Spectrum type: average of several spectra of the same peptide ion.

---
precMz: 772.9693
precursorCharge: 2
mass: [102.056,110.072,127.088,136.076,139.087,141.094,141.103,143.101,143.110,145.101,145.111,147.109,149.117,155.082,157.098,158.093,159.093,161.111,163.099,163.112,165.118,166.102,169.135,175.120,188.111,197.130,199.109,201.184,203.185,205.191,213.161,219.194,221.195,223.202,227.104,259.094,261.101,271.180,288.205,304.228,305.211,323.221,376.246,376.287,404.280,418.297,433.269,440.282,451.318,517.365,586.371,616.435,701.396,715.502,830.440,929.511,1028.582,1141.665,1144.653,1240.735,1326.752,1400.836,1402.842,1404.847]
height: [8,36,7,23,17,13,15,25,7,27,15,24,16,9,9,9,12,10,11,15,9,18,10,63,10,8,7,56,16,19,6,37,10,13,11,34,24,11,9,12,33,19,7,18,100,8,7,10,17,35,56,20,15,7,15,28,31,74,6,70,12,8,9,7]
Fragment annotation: y1 +R at 175.120 | y2 +L at 288.205 | y5 +NAL at 586.371 | y6 +D at 701.396 | y7 +E at 830.440 | y8 +V at 929.511 | y9 +V at 1028.582 | y10 +L at 1141.665 | b1 +(itraq8)-V at 404.280 | b2 +L at 517.365 | b3 +V at 616.435 | b4 +V at 715.502 | b8 at 1144.653 | y1-NH3 at 158.093 | y2-NH3 at 271.180 | a1 at 376.287 | internal-LV at 213.161 | imm(E) at 102.056 | tag ion at 305.211
Candidates: {"(itraq8)-VLVVEDNALLR": "high"}
PTMs: an iTRAQ 8-plex tag on the N-terminus; Backbone bonds with an ion: 9 of 10; Species: Escherichia coli

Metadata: Sample species: Escherichia coli. The method of fragmentation was HCD.